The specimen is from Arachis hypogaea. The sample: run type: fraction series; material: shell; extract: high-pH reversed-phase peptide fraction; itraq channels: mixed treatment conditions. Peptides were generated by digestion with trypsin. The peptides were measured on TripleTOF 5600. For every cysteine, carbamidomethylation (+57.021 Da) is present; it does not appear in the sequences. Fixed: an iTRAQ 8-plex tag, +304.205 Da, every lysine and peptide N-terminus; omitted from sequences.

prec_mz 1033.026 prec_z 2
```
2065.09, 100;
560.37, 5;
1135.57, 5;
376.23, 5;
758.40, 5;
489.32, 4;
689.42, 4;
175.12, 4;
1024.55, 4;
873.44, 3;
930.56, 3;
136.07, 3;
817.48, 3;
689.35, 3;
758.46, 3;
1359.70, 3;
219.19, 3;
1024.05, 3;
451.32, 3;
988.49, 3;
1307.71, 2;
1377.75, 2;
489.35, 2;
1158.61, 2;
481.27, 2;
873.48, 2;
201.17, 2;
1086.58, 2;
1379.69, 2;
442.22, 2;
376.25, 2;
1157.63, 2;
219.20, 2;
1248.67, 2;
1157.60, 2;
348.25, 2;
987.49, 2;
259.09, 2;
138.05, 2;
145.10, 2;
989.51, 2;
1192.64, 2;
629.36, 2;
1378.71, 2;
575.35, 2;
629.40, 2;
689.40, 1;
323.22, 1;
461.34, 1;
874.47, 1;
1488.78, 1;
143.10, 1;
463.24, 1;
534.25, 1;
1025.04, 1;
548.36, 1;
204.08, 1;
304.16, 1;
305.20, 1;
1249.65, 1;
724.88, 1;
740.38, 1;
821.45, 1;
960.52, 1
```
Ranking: {"ALAEQLFDDENQLVR": "firm, 99%"}
PTMs: only the fixed ones | Chemical formula: C83[13C]7H145N24[15N]O30 | Monoisotopic mass: 2064.0794 Da | Cleavages seen: 9 of 14 | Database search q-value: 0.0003
What each peak is: y1 at 175.12 | a1 at 348.25 | b1 at 376.25 | a2 at 461.34 | b2 at 489.32 | b3 at 560.37 | b4 at 689.42 | y6 at 758.40 | b5 at 817.48 | y7 at 873.44 | b6 at 930.56 | parent-H2O^2+ at 1024.05 | parent-NH3^2+ at 1024.55 | b8 at 1192.64